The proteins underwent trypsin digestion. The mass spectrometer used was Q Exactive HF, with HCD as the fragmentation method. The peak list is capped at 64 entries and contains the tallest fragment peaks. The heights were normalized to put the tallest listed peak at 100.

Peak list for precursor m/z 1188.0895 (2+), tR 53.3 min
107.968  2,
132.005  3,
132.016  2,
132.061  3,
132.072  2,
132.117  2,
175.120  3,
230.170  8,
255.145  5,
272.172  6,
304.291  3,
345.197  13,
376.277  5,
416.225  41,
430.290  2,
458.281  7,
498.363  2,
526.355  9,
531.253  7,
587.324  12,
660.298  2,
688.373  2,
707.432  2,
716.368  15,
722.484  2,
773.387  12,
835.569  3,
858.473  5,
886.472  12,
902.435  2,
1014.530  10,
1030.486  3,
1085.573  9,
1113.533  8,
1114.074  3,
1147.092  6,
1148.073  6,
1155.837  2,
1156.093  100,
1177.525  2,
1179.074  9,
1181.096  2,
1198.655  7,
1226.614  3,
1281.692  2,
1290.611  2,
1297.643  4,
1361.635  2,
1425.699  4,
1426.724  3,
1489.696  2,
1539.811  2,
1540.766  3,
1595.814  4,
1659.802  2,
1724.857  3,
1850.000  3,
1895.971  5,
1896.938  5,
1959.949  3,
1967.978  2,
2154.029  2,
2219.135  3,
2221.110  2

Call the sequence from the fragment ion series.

Precursor record: m/z 1188.0895 | charge 2+ | neutral mass 2374.164 Da.

The y ions, taken from the C-terminus, build up from water plus a proton (19.018):
y1 175.120: +156.102 = R
y2 272.172: +97.052 = P
y4 416.225: +144.053 = a mass that would fit G + S
y5 531.253: +115.028 = D
y6 660.298: +129.045 = E
y 1030.486: +370.188 = a gap that this step does not resolve
y 1177.525: +147.039 = M(+15.99)
y 1290.611: +113.086 = L/I
y 1361.635: +71.024 = A
y 1489.696: +128.061 = Q
y 1659.802: +170.106 = a mass that would fit A + V, or G + L/I
Between the last y ion and the whole peptide (MH+): 715.37 = a gap that this step does not resolve

b ions in order from the N-terminus, measured from a proton (1.007):
b1 345.197: +344.190 = D with the terminal +229.16
b2 458.281: +113.084 = L/I
b3 587.324: +129.043 = E
b4 716.368: +129.044 = E
b5 773.387: +57.019 = G
b6 886.472: +113.085 = L/I
b7 1014.530: +128.058 = Q
b8 1085.573: +71.043 = A
b9 1198.655: +113.082 = L/I
b 1959.949: +761.294 = a gap that this step does not resolve

Putting the steps together: [TMT6plex]-DLEEGLQALM[Oxidation][gap 370.188]ED[gap 144.053]PR. This is not a full sequence. I and L are not distinguished.

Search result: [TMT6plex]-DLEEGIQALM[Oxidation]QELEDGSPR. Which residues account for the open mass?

370.188 = QEL (calculated 370.185)
144.053 = GS (calculated 144.053)
The whole peptide comes to 2374.153 Da, against 2374.164 measured.

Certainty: almost certain, 99%
Fragment annotation: [(175.120, "y1"), (230.170, "tag ion"), (255.145, "y2-NH3"), (272.172, "y2"), (345.197, "b1"), (416.225, "y4"), (430.290, "a2"), (458.281, "b2"), (531.253, "y5"), (587.324, "b3"), (660.298, "y6"), (688.373, "a4"), (716.368, "b4"), (773.387, "b5"), (858.473, "a6"), (886.472, "b6"), (1014.530, "b7"), (1030.486, "y9"), (1085.573, "b8"), (1156.093, "parent-CH4SO^2"), (1177.525, "y10"), (1179.074, "parent-H2O^2"), (1198.655, "b9"), (1281.692, "b10-CH4SO"), (1290.611, "y11"), (1297.643, "y12-CH4SO"), (1361.635, "y12"), (1425.699, "y13-CH4SO"), (1489.696, "y13"), (1595.814, "y15-CH4SO"), (1659.802, "y15"), (1724.857, "y16-CH4SO"), (1959.949, "b15")]